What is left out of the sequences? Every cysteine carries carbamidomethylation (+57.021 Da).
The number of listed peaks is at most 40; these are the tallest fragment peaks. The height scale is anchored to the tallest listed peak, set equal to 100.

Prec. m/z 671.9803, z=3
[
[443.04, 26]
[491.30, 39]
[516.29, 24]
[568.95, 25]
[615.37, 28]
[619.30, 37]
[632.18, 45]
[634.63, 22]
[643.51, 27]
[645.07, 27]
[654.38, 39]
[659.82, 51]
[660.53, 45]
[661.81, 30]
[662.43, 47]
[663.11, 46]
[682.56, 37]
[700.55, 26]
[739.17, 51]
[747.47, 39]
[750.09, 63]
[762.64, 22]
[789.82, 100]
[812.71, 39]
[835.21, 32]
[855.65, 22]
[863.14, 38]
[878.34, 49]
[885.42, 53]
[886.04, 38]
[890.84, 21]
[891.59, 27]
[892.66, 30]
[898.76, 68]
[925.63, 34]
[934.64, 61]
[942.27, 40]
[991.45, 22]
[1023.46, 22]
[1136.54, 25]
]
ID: DETGIVNYMIMQQGEASK (prob. 99%)
Modifications: none
Calculated monoisotopic mass: 2012.9183 Da
Share of listed intensity explained: 46%
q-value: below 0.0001
Precursor neutral mass: 2012.919 Da
Residues the ladder does not order: D1-E2, G4-I5, Y8-M9, G14-E15
Labelled peaks:
[
[443.04, 26] [?]
[491.30, 39] [y5+]
[516.29, 24] [b5+]
[568.95, 25] [b10++]
[615.37, 28] [b6+]
[619.30, 37] [y6+]
[632.18, 45] [?]
[634.63, 22] [b11++ or y11-H2O++]
[643.51, 27] [y11++]
[645.07, 27] [?]
[654.38, 39] [?]
[659.82, 51] [?]
[660.53, 45] [?]
[661.81, 30] [?]
[662.43, 47] [?]
[663.11, 46] [?]
[682.56, 37] [?]
[700.55, 26] [y12++]
[739.17, 51] [?]
[747.47, 39] [y7+]
[750.09, 63] [y13++]
[762.64, 22] [b13++]
[789.82, 100] [?]
[812.71, 39] [?]
[835.21, 32] [y15++]
[855.65, 22] [b15++]
[863.14, 38] [?]
[878.34, 49] [y8+]
[885.42, 53] [y16++]
[886.04, 38] [?]
[890.84, 21] [b16++]
[891.59, 27] [?]
[892.66, 30] [?]
[898.76, 68] [?]
[925.63, 34] [b17-H2O++]
[934.64, 61] [b17++]
[942.27, 40] [?]
[991.45, 22] [y9+]
[1023.46, 22] [b9+]
[1136.54, 25] [b10+]
]

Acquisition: The analysed material came from Magallana gigas. Proteolysis was carried out with trypsin. Fragments were measured at unit resolution, so match them within 0.5 m/z.